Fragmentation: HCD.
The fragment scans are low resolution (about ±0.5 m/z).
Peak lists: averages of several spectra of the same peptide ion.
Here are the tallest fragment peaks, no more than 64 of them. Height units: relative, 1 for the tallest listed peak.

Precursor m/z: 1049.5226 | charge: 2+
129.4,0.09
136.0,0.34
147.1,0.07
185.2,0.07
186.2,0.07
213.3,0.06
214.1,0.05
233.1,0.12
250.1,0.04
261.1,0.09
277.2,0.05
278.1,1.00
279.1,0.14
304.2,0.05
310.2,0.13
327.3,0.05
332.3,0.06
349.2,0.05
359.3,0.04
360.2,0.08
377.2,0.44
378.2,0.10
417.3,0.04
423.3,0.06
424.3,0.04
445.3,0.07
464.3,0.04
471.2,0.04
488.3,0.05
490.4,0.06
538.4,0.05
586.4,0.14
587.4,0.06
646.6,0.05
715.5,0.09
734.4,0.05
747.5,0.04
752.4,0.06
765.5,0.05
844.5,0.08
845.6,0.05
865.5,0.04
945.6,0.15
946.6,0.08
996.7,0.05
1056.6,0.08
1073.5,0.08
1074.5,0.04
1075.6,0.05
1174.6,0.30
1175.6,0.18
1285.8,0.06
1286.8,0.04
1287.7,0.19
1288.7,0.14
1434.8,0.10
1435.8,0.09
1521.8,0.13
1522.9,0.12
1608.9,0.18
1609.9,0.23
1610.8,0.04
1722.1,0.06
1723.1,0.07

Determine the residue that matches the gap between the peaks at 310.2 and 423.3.
The peaks are 113.1 apart, matching leucine or isoleucine (L/I) with residue mass 113.1.

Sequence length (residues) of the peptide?
It has 17 residues.

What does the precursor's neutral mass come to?
It is 2097.031 Da, since (m/z − 1.00728) × 2 gives that value.

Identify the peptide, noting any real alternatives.
YNVLSSFLTQTEEYLYK
Reliability: 0.99

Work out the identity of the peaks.
147.1 → y1
250.1 → a2
261.1 → b2-NH3
278.1 → b2
310.2 → y2
349.2 → a3
359.3 → b3-H2O
360.2 → b3-NH3
377.2 → b3
378.2 → b3 iso1
423.3 → y3
490.4 → b4
586.4 → y4
587.4 → y4 iso1
715.5 → y5
844.5 → y6
845.6 → y6 iso1
945.6 → y7
946.6 → y7 iso1
1056.6 → y8-NH3
1073.5 → y8
1074.5 → y8 iso1
1174.6 → y9
1175.6 → y9 iso1
1287.7 → y10
1288.7 → y10 iso1
1434.8 → y11
1435.8 → y11 iso1
1521.8 → y12
1522.9 → y12 iso1
1608.9 → y13
1609.9 → y13 iso1
1722.1 → y14
1723.1 → y14 iso1

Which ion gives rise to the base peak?
The ion at m/z 278.1 is b2, corresponding to the first 2 residues (YN), charge 1+.

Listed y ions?
y1, y2, y3, y4, y5, y6, y7, y8, y9, y10, y11, y12, y13 and y14.